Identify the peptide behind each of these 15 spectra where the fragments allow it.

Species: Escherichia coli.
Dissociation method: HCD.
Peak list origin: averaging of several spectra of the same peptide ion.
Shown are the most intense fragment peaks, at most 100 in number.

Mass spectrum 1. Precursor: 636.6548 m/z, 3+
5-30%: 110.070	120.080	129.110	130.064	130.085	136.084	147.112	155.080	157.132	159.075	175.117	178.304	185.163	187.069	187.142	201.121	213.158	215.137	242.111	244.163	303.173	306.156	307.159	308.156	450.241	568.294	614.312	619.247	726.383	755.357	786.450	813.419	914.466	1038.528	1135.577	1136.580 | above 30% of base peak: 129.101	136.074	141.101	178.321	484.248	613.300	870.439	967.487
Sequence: GETSVGELPAPGSLYFQR
Estimated confidence: near certain
Modifications: none
Elemental formula: C85H130N22O28
Calculated mass: 1906.9425 Da
Share of listed intensity explained: 54%
Bonds covered: 9 of 17
Protein's organism: Escherichia coli
Interpreted peaks:
120.08: immonium F
129.11: immonium R
136.07: immonium Y
155.08: int. PG
159.08: a_2
175.12: y_1
187.07: b_2
201.12: int. SL
242.11: int. PGS
303.17: y_2
307.16: y_4++
450.24: y_3
484.25: y_8++
568.29: y_10++
613.30: y_4
614.31: y_4 isotope
726.38: y_5
755.36: b_8-H2O
813.42: y_6
967.49: y_8
1135.58: y_10
1136.58: y_10 isotope

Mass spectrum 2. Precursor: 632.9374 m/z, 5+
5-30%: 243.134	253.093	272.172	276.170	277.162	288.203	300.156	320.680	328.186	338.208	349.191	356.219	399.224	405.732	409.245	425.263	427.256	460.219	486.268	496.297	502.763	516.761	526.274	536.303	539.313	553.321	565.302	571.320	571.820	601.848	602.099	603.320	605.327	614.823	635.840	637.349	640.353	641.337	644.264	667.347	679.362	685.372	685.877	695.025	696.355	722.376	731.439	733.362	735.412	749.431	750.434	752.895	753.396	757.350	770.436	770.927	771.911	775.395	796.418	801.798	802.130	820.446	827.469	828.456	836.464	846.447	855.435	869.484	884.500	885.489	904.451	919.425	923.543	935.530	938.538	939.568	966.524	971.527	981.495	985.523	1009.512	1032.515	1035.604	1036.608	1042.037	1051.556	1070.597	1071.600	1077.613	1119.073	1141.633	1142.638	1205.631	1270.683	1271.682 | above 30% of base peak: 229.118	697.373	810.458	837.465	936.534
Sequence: FKEYVHDIPVYLIVHDN[Deamidated]PGLLGSGAHLR
Estimated confidence: near certain
Modifications: deamidation on N17
Elemental formula: C147H222N38O40
Calculated mass: 3159.6506 Da
Share of listed intensity explained: 32%
Bonds covered: 16 of 27
Protein's organism: Escherichia coli
Interpreted peaks:
276.17: b_2
277.16: y_5++
288.20: y_2
320.68: y_6++
349.19: y_7++
405.73: y_8++
425.26: y_3
460.22: b_7++
496.30: y_4
516.76: b_8++
539.31: y_11++
553.32: y_5
614.82: b_10++
640.35: y_6
667.35: b_5
679.36: y_7-H2O
696.36: b_11++
697.37: y_7
752.90: b_12++
753.40: b_12++ isotope
810.46: y_8
885.49: y_17++
919.43: b_7
923.54: y_9
1032.52: b_8
1077.61: y_11

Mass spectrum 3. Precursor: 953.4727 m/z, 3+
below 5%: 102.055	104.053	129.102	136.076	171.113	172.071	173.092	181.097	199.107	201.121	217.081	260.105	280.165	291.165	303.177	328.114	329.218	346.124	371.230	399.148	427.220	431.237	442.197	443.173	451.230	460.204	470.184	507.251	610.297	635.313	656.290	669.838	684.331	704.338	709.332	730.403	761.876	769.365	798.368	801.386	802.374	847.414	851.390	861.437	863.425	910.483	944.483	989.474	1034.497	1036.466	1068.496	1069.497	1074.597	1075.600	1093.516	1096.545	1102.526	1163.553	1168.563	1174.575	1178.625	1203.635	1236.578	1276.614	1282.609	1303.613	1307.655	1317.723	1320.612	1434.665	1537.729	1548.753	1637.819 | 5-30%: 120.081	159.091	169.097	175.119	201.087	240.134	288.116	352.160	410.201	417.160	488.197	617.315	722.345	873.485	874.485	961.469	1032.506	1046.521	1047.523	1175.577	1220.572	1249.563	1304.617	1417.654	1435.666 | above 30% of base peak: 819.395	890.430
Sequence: GAAVVGGDN[Deamidated]GRVSAVLMEQGQMIWQQR
Estimated confidence: very likely
Modifications: deamidation on N9
Elemental formula: C120H196N38O39S2
Calculated mass: 2857.3963 Da
Share of listed intensity explained: 15%
Bonds covered: 10 of 26
Protein's organism: Escherichia coli
Interpreted peaks:
102.06: immonium E
104.05: immonium M
159.09: immonium W
175.12: y_1
303.18: y_2
431.24: y_3
617.32: y_4
709.33: y_11-NH3++
730.40: y_5
861.44: y_6
1046.52: y_8
1047.52: y_8 isotope
1174.58: y_9
1175.58: y_9 isotope
1303.61: y_10
1417.65: y_11-NH3
1434.67: y_11

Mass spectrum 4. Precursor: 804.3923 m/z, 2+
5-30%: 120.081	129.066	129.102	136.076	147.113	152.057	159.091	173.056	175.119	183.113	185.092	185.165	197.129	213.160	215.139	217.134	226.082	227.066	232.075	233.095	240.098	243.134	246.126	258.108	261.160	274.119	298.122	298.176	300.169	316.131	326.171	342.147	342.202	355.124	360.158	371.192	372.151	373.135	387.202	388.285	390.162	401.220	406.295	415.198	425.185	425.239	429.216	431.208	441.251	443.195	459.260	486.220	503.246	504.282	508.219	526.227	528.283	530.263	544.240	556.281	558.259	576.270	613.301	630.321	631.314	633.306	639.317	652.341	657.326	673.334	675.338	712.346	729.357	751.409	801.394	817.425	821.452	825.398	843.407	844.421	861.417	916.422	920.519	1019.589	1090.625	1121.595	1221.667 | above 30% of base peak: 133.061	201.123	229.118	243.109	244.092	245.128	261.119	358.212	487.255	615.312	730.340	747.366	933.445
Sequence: EVMTTLWPFLEQN
Estimated confidence: near certain
Modifications: none
Elemental formula: C74H110N16O22S
Calculated mass: 1606.7701 Da
Share of listed intensity explained: 51%
Bonds covered: 8 of 12
Protein's organism: Escherichia coli
Interpreted peaks:
120.08: immonium F
133.06: y_1
159.09: immonium W
201.12: a_2
229.12: b_2
243.11: y_2-H2O
244.09: y_2-NH3
261.12: y_2
342.15: b_3-H2O
358.21: int. PFL
360.16: b_3
371.19: int. LEQ
372.15: y_3-H2O
373.14: y_3-NH3
390.16: y_3
401.22: int. TLW
431.21: int. WPF
443.20: b_4-H2O
486.22: y_4-NH3
487.26: int. PFLE
503.25: y_4
544.24: b_5-H2O
615.31: int. PFLEQ
657.33: b_6-H2O
675.34: b_6
729.36: y_6-H2O
730.34: y_6-NH3
747.37: y_6
843.41: b_7-H2O
844.42: b_7-H2O isotope
861.42: b_7
916.42: y_7-NH3
933.45: y_7

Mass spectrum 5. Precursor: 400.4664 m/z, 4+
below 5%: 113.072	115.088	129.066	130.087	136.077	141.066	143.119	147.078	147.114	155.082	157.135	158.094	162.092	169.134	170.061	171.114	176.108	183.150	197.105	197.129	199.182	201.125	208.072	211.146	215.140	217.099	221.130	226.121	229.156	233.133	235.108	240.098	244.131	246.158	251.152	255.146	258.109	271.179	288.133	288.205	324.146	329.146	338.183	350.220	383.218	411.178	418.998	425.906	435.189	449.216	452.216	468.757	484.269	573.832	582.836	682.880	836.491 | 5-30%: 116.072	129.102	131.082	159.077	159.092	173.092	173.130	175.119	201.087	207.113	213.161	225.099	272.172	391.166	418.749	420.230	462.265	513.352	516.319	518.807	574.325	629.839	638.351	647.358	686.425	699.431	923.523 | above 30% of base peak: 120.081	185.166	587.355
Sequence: FSAEQLSHWLKPR
Estimated confidence: near certain
Modifications: none
Elemental formula: C74H111N21O19
Calculated mass: 1597.8365 Da
Share of listed intensity explained: 54%
Bonds covered: 10 of 12
Protein's organism: Escherichia coli
Interpreted peaks:
120.08: immonium F
131.08: int. SA-CO
141.07: int. SA-H2O
158.09: y_1-NH3
159.08: int. SA
159.09: immonium W
173.09: int. AE-CO
173.13: int. LS-CO
175.12: y_1
197.11: int. SH-CO
201.09: int. AE
201.13: int. LS
207.11: a_2
217.10: b_2-H2O
225.10: int. SH
235.11: b_2
240.10: int. EQ-H2O
255.15: y_2-NH3
258.11: int. EQ
272.17: y_2
288.13: b_3-H2O
324.15: int. HW
329.15: int. AEQ
338.18: int. LSH
350.22: y_5++
411.18: int. SHW
418.75: y_6++
435.19: b_4
462.27: y_7++
513.35: y_4
518.81: y_8++
573.83: y_9-H2O++
574.33: y_9-NH3++
582.84: y_9++
638.35: y_10-H2O++
647.36: y_10++
682.88: y_11++
699.43: y_5
836.49: y_6
923.52: y_7

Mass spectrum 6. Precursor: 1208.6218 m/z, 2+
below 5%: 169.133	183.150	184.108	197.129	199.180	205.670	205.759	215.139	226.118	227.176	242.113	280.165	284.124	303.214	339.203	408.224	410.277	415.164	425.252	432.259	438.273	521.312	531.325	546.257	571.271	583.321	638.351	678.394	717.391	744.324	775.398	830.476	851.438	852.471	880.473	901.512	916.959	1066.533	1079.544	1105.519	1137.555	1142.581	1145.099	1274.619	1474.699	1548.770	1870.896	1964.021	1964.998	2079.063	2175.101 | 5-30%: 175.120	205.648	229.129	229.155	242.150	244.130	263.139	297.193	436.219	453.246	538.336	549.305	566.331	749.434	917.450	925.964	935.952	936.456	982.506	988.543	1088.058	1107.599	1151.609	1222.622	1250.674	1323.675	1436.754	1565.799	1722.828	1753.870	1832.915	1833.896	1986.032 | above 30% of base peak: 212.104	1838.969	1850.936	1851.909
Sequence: GALPNIPGMELTDNLMAFVERK
Estimated confidence: near certain
Modifications: none
Elemental formula: C106H174N28O32S2
Calculated mass: 2415.2290 Da
Share of listed intensity explained: 67%
Bonds covered: 16 of 21
Protein's organism: Escherichia coli
Interpreted peaks:
184.11: int. PN-CO
197.13: int. LT-H2O
212.10: int. PN
215.14: int. LT
242.15: b_3
303.21: y_2
339.20: b_4
415.16: int. PGME
425.25: a_5
432.26: y_3
436.22: b_5-NH3
438.27: int. LPNI
453.25: b_5
531.33: y_4
538.34: a_6
549.31: b_6-NH3
566.33: b_6
678.39: y_5
749.43: y_6
851.44: b_9
880.47: y_7
916.96: y_16-H2O++
917.45: y_16-NH3++
925.96: y_16++
982.51: y_17++
1079.54: y_19-NH3++
1088.06: y_19++
1107.60: y_9
1222.62: y_10
1323.68: y_11
1436.75: y_12
1548.77: y_13-NH3
1565.80: y_13
1753.87: y_15
1832.92: y_16-H2O
1833.90: y_16-NH3
1850.94: y_16
1851.91: y_16 isotope
1964.02: y_17
1965.00: y_17 isotope
2175.10: y_19

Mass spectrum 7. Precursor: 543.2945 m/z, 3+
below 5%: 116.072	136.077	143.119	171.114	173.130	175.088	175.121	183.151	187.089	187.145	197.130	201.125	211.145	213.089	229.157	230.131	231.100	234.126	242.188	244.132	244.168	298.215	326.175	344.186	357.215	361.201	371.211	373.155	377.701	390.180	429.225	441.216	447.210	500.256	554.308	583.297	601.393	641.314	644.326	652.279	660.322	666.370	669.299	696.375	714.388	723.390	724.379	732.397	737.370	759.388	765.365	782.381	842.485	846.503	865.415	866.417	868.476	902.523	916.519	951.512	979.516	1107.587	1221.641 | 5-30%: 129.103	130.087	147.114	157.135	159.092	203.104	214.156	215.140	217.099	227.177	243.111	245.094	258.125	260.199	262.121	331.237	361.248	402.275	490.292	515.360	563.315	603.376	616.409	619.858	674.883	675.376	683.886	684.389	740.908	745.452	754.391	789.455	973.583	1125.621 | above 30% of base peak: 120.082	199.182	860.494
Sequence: FNTYTTNAVTIAALK
Estimated confidence: near certain
Modifications: none
Elemental formula: C74H118N18O23
Calculated mass: 1626.8617 Da
Share of listed intensity explained: 37%
Bonds covered: 8 of 14
Interpreted peaks:
120.08: immonium F
129.10: y_1-H2O
130.09: y_1-NH3
136.08: immonium Y
147.11: y_1
234.13: a_2
242.19: y_2-H2O
245.09: b_2-NH3
260.20: y_2
262.12: b_2
331.24: y_3
357.22: int. TIAA
402.28: y_4
515.36: y_5
616.41: y_6
674.88: y_13-H2O++
675.38: y_13-NH3++
683.89: y_13++
684.39: y_13++ isotope
732.40: y_14-NH3++
740.91: y_14++

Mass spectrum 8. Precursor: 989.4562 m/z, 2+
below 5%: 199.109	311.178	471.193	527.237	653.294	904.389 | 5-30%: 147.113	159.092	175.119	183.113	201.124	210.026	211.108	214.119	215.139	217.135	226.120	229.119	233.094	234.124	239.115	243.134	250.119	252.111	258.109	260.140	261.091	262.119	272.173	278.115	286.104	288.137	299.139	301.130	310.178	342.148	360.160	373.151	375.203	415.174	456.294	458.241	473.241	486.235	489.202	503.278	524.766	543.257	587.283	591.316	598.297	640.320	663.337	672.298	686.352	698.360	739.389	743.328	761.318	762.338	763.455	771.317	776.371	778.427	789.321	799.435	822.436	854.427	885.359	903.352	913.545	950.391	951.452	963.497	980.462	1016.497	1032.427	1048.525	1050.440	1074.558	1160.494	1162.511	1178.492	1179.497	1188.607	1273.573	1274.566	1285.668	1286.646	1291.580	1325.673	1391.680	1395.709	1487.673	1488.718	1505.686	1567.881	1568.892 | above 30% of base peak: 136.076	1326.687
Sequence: EVMEYHNFQLVN[Deamidated]YYK
Estimated confidence: toss-up
Also possible: EVMEYHN[Deamidated]FQLVNYYK - toss-up
The doubt is over which residue is modified.
Protein's organism: Escherichia coli
Interpreted peaks (first sequence):
136.08: immonium Y
147.11: y_1
201.12: a_2
211.11: b_2-H2O
229.12: b_2
310.18: y_2
311.18: y_2 isotope
342.15: b_3-H2O
360.16: b_3
415.17: int. YHN
471.19: b_4-H2O
473.24: y_3
489.20: b_4
527.24: int. HNFQ
771.32: b_6-H2O
789.32: b_6
885.36: b_7-H2O
980.46: parent-H2O++
1032.43: b_8-H2O
1050.44: b_8
1160.49: b_9-H2O
1178.49: b_9
1179.50: b_9 isotope
1273.57: b_10-H2O
1274.57: b_10-NH3
1291.58: b_10
1487.67: b_12-H2O
1505.69: b_12

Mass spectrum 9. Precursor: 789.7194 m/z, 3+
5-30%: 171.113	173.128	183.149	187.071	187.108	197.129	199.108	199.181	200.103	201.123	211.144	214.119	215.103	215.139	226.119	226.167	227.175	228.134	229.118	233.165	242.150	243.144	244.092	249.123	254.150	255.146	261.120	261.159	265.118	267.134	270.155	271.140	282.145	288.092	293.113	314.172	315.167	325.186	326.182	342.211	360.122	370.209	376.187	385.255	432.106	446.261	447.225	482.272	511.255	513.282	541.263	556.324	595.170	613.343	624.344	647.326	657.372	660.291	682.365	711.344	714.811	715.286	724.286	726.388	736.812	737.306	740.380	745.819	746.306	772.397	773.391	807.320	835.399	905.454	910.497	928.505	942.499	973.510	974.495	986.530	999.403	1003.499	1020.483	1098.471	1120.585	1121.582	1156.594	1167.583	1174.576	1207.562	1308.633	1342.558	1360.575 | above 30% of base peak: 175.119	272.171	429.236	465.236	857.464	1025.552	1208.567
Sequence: FGYATNETDVLMPAPITYAHR
Estimated confidence: very likely
Modifications: none
Elemental formula: C107H159N27O32S
Calculated mass: 2366.1365 Da
Share of listed intensity explained: 20%
Bonds covered: 8 of 20
Protein's organism: Escherichia coli
Interpreted peaks:
175.12: y_1
429.24: y_7++
513.28: y_9++
647.33: y_5
857.46: y_7
905.45: y_16-H2O++
910.50: y_8-H2O
928.51: y_8
999.40: b_9
1025.55: y_9
1098.47: b_10
1156.59: y_10

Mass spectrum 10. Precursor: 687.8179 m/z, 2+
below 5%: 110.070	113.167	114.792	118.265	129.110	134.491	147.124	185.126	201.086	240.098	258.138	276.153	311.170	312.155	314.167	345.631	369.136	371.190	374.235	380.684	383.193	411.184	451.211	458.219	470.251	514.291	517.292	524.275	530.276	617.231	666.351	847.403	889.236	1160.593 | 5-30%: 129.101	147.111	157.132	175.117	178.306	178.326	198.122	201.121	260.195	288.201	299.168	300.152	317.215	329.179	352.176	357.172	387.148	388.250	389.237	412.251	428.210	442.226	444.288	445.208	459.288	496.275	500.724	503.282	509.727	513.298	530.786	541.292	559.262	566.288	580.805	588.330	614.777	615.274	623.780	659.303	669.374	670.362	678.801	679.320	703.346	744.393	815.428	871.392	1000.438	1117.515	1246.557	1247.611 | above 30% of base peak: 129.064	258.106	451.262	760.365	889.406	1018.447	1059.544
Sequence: GAEVEEGHDYIR
Estimated confidence: near certain
Modifications: none
Elemental formula: C58H87N17O22
Calculated mass: 1373.6212 Da
Share of listed intensity explained: 57%
Bonds covered: 11 of 11
Protein's organism: Escherichia coli
Interpreted peaks:
110.07: immonium H
129.06: b_2
129.11: immonium R
175.12: y_1
201.09: int. AE
240.10: b_3-H2O
258.11: b_3
288.20: y_2
300.15: int. AEV
329.18: a_4
357.17: b_4
380.68: y_6++
445.21: y_7++
451.26: y_3
500.72: y_8-H2O++
509.73: y_8++
559.26: y_9++
566.29: y_4
614.78: y_10-H2O++
615.27: y_10-H2O++ isotope
623.78: y_10++
659.30: y_11++
678.80: parent-H2O++
703.35: y_5
760.37: y_6
871.39: y_7-H2O
889.41: y_7
1000.44: y_8-H2O
1018.45: y_8
1117.52: y_9
1246.56: y_10

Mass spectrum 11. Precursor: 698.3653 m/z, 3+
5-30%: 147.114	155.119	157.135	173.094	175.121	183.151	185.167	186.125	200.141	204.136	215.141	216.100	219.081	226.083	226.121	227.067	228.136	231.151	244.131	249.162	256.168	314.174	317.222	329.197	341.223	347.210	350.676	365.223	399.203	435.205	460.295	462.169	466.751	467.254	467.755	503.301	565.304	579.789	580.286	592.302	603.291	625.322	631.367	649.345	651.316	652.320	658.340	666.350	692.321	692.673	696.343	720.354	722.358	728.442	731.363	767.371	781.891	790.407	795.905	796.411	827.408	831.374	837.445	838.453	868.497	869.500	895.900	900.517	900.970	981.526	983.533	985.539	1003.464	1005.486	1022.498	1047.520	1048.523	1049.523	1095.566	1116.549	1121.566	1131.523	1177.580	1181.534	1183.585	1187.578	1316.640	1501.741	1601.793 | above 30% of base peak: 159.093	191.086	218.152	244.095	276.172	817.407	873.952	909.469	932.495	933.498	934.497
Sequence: FKAIATPDRAEFDQWVAK
Estimated confidence: near certain
Modifications: none
Elemental formula: C97H145N25O27
Calculated mass: 2092.0742 Da
Share of listed intensity explained: 38%
Bonds covered: 14 of 17
Interpreted peaks:
147.11: y_1
159.09: immonium W
200.14: y_2-H2O
218.15: y_2
256.17: int. AIA
276.17: b_2
317.22: y_3
329.20: b_3-H2O
347.21: b_3
365.22: b_7++
460.30: b_4
503.30: y_4
625.32: y_10++
631.37: y_5
649.35: y_17+++
722.36: y_12-H2O++
731.36: y_12++
781.89: y_13++
795.91: b_14++
796.41: b_14++ isotope
817.41: y_14++
873.95: y_15++
909.47: y_16++
983.53: b_9-NH3
1005.49: y_8-NH3
1022.50: y_8

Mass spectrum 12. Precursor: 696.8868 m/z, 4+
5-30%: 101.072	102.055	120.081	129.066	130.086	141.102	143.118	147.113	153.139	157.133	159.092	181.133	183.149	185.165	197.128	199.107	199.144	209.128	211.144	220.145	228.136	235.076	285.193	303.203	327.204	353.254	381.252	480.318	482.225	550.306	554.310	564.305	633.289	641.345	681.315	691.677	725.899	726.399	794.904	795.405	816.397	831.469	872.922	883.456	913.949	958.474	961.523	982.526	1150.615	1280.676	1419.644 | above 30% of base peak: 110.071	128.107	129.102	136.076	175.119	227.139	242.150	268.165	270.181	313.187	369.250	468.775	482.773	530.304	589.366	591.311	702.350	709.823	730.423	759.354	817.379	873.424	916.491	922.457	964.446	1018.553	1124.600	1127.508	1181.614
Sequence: GALALVERNEAPLGIVYGSDAVASKGVK
Estimated confidence: very likely
Modifications: none
Elemental formula: C123H206N34O39
Calculated mass: 2783.5181 Da
Share of listed intensity explained: 34%
Bonds covered: 12 of 27
Protein's organism: Escherichia coli
Interpreted peaks:
101.07: a_2
102.06: immonium E
129.07: b_2
129.10: y_1-H2O
130.09: y_1-NH3
136.08: immonium Y
147.11: y_1
197.13: y_6+++
242.15: b_3
268.17: int. PLG
270.18: int. GIV
285.19: y_3-H2O
303.20: y_3
313.19: b_4
369.25: int. ALAL
381.25: int. PLGI
480.32: int. PLGIV
554.31: y_17+++
589.37: y_6
591.31: y_12++
725.90: y_15++
726.40: y_15++ isotope
961.52: y_10
1018.55: y_11
1124.60: b_11
1181.61: y_12
1280.68: y_13

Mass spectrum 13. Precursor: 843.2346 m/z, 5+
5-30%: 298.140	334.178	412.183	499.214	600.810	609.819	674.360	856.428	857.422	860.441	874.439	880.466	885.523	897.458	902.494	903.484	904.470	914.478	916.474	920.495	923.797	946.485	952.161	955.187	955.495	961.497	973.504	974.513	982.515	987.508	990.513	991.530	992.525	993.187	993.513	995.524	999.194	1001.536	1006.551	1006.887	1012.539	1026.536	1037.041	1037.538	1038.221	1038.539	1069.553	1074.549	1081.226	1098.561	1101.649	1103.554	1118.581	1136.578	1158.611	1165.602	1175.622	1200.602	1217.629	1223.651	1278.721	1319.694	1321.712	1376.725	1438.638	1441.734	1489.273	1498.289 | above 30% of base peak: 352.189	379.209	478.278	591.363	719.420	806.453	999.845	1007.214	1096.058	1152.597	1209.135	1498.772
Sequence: EYEKPLNVYGYSKFLFDEYVRQILPEANSQIVGFR
Estimated confidence: very likely
Modifications: none
Elemental formula: C197H291N47O56
Calculated mass: 4211.1368 Da
Share of listed intensity explained: 52%
Bonds covered: 15 of 34
Protein's organism: Escherichia coli
Interpreted peaks:
298.14: int. PEA
379.21: y_3
412.18: int. PEAN
478.28: y_4
499.21: int. PEANS
591.36: y_5
600.81: y_11-NH3++
719.42: y_6
806.45: y_7
856.43: b_7-H2O
857.42: b_7-NH3
874.44: b_7
902.49: y_8-H2O
903.48: y_8-NH3
916.47: b_15++
920.50: y_8
923.80: b_22+++
955.50: b_8-H2O
961.50: b_23+++
973.50: b_8
974.51: y_9-NH3
991.53: y_9
992.53: y_9 isotope
999.19: b_24+++
1007.21: y_25+++
1074.55: b_26+++
1103.55: y_10-NH3
1118.58: b_9-H2O
1136.58: b_9
1200.60: y_11-NH3
1217.63: y_11
1376.73: y_23-NH3++
1441.73: b_23++
1489.27: b_24-H2O++
1498.29: b_24++
1498.77: b_24++ isotope

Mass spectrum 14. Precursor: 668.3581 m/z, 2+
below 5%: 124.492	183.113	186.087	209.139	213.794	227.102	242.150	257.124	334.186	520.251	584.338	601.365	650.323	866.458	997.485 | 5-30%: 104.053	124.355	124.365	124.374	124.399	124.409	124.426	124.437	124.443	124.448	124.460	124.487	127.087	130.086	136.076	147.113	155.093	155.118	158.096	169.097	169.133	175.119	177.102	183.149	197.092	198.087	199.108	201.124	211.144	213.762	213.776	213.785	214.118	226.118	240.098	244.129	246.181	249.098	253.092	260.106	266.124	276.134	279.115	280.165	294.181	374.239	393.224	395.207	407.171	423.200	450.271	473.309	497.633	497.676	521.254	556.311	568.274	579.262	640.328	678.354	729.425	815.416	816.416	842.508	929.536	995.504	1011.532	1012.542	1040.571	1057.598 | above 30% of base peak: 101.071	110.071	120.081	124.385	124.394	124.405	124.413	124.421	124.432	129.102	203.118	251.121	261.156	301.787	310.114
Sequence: FMQSLQQVLNK
Estimated confidence: near certain
Modifications: none
Elemental formula: C59H98N16O17S
Calculated mass: 1334.7017 Da
Share of listed intensity explained: 28%
Bonds covered: 9 of 10
Interpreted peaks:
101.07: immonium Q
104.05: immonium M
120.08: immonium F
129.10: y_1-H2O
130.09: y_1-NH3
147.11: y_1
244.13: y_2-NH3
251.12: a_2
261.16: y_2
279.12: b_2
374.24: y_3
407.17: b_3
473.31: y_4
584.34: y_5-NH3
601.37: y_5
729.43: y_6
842.51: y_7
929.54: y_8
1040.57: y_9-NH3
1057.60: y_9

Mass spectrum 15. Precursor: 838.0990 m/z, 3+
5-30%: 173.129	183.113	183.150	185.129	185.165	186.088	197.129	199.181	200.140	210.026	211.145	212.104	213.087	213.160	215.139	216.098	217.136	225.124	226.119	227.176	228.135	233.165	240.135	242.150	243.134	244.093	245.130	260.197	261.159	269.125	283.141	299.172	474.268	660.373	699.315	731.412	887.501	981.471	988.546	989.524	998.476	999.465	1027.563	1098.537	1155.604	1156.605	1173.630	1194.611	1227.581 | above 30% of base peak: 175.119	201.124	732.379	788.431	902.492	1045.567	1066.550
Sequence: EVNGKPC[Carbamidomethyl]NVVELQGTVGASVAIDR
Estimated confidence: very likely
Modifications: carbamidomethylation on C7
Elemental formula: C105H178N32O37S
Calculated mass: 2511.2751 Da
Share of listed intensity explained: 39%
Bonds covered: 10 of 23
Protein's organism: Escherichia coli
Interpreted peaks:
175.12: y_1
201.12: a_2
216.10: int. GAS
228.14: int. VGA
299.17: int. LQG
474.27: y_4
660.37: y_6
699.32: int. PC[Carbamidomethyl]NVVE
731.41: y_7
788.43: y_8
887.50: y_9
988.55: y_10
998.48: b_9
999.47: b_9 isotope
1027.56: y_11-H2O
1045.57: y_11
1155.60: y_12-H2O
1156.61: y_12-NH3
1173.63: y_12